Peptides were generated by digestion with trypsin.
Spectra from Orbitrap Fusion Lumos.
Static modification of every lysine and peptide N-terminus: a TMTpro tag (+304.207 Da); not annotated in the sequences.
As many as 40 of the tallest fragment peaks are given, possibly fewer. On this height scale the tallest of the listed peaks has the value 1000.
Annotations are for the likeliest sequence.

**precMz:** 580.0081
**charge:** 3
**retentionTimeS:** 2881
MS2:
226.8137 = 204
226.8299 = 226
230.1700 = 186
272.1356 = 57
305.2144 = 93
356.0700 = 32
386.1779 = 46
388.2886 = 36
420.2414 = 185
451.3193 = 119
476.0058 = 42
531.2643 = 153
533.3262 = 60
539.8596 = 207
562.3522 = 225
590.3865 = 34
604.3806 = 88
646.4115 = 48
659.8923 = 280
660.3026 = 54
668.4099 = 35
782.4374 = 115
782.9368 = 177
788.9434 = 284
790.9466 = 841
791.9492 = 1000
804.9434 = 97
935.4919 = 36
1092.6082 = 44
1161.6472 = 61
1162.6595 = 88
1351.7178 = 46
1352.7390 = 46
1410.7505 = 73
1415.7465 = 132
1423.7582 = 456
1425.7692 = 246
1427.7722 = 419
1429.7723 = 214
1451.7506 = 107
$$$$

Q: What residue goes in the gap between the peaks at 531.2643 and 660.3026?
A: Spacing 129.0383 -> glutamate (E), residue mass 129.0426.

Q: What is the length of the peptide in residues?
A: The peptide is 9 residues long.

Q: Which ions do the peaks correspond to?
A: 531.2643 y4, 660.3026 y5 +E, 1092.6082 y6 +K, 659.8923 y8++ +LL, 420.2414 b1 +D, 533.3262 b2 +L, 646.4115 b3 +L, 539.8596 b4++ +K, 604.3806 b5++ +E, 668.4099 b6++ +Q, 272.1356 y2-NH3, 386.1779 y3-NH3, 305.2144 tag ion

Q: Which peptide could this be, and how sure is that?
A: DLLKEQNNR
Assignment confidence: very strong